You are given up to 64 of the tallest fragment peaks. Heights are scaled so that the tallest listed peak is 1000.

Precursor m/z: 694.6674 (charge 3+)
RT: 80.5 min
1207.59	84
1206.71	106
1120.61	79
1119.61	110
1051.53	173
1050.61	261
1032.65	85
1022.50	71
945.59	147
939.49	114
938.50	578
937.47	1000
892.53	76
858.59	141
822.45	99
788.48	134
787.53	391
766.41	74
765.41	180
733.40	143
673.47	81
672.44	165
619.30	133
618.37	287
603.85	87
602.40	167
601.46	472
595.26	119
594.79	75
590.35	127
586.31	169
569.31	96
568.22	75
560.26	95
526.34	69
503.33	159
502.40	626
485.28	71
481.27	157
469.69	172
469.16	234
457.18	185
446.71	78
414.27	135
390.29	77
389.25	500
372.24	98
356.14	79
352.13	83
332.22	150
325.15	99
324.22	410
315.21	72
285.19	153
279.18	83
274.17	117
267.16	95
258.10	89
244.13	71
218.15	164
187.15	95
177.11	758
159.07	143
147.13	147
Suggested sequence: [Carbamidomethyl]-FFEHFGDLSSADAVLGNAK
How sure: favoured, 80%
Interpreted peaks: {"147.13": "y1", "177.11": "a1", "218.15": "y2", "315.21": "y3-NH3", "324.22": "a2", "332.22": "y3", "352.13": "b2", "372.24": "y4-NH3", "389.25": "y4", "390.29": "y4 iso1", "481.27": "b3", "485.28": "y5-NH3", "502.40": "y5", "503.33": "y5 iso1", "569.31": "b9 2+", "590.35": "a4", "601.46": "y6", "602.40": "y6 iso1", "603.85": "b10-H2O 2+", "618.37": "b4", "619.30": "b4 iso1", "672.44": "y7", "673.47": "y7 iso1", "765.41": "b5", "766.41": "b5 iso1", "787.53": "y8", "788.48": "y8 iso1", "822.45": "b6", "858.59": "y9", "937.47": "b7", "938.50": "b7 iso1", "945.59": "y10", "1022.50": "a8", "1032.65": "y11", "1050.61": "b8", "1051.53": "b8 iso1", "1119.61": "b9-H2O", "1120.61": "b9-H2O iso1"}

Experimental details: Proteolysis: trypsin. Fragmentation type: HCD. Fragment tolerance: 0.5 m/z.